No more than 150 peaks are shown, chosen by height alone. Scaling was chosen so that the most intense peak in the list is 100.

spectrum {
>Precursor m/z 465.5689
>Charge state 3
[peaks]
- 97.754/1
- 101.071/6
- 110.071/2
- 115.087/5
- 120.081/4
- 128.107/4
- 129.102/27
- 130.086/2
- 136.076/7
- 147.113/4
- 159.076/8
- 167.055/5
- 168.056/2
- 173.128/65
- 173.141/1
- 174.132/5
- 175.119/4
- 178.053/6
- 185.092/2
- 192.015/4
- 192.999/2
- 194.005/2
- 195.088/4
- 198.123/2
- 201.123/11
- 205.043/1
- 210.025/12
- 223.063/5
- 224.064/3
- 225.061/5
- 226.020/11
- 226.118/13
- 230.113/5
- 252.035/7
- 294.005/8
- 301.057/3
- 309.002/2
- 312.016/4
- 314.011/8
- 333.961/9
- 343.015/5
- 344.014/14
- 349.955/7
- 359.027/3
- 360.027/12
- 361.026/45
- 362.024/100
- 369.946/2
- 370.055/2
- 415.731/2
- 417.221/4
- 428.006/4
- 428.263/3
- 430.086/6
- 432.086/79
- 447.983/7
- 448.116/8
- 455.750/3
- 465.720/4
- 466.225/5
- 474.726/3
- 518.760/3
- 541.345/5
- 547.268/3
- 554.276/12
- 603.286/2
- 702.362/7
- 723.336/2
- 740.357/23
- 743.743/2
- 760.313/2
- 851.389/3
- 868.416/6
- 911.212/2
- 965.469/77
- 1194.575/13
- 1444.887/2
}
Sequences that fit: {"TVTGAPQWHNQR": "99%"}
Calculated monoisotopic mass: 1393.6851 Da
Precursor mass error: -0.2 ppm
Matched intensity: 34%
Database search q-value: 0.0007
Neutral mass: 1393.685 Da
Order not fixed by the main ion series: T1-V2, N10-Q11
Fragment matches: y1 +R at 175.119 | y3 +NQ at 417.221 | y4 +H at 554.276 | y5 +W at 740.357 | y6 +Q at 868.416 | y7 +P at 965.469 | y8++ +A at 518.760 | y9++ +G at 547.268 | y10 +T at 1194.575 | b2 +TV at 201.123 | y5-NH3 at 723.336 | y6-NH3 at 851.389 | y7-NH3++ at 474.726 | a2 at 173.128 | internal-GAP at 226.118 | internal-TGA at 230.113 | Q immonium at 101.071 | H immonium at 110.071 | a2 13C at 174.132

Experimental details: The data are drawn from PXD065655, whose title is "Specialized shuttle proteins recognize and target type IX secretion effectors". The analysed material came from Flavobacterium johnsoniae. Protease for the digest: trypsin. Analysis was carried out on Q Exactive Plus. Peaks come from MaxQuant's processed lists, in which most multiply charged fragments are given as 1+.